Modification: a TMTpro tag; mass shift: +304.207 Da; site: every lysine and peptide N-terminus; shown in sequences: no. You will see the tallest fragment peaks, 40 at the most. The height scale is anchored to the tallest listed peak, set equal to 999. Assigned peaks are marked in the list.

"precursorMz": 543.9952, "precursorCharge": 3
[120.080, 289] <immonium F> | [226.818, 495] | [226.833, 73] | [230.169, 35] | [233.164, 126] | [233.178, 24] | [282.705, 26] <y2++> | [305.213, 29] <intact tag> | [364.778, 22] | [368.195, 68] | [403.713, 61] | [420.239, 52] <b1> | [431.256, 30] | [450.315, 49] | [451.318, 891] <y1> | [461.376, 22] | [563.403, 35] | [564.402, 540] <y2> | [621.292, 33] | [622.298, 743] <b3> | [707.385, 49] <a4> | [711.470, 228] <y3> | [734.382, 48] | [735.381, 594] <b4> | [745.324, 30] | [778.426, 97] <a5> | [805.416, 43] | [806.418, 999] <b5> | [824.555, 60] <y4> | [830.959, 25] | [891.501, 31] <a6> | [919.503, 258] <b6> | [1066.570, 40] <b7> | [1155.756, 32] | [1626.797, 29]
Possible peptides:
  DSDLALFIK 99%
Modifications: only the fixed ones; Calculated mass: 1628.9635 Da; Precursor mass error: +0.2 ppm; Explained intensity: 79%; Bond coverage: 7 of 8; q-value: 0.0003; Source protein: Flagellar biosynthetic protein FliP (fliP, Q6MI49); Position in protein: 152-160; Species: Bdellovibrio bacteriovorus; Order not shown by the fragments: S2-D3

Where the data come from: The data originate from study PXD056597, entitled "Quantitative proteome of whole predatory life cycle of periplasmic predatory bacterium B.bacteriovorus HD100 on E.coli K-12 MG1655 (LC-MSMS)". This one is from Bdellovibrio bacteriovorus HD100. Experimental condition: strain: HD100 and K-12 MG1655; material: cell pellet; genotype: wild type; medium: Ca/HEPES buffer. Proteins were cut into peptides with trypsin. Run on Orbitrap Fusion Lumos.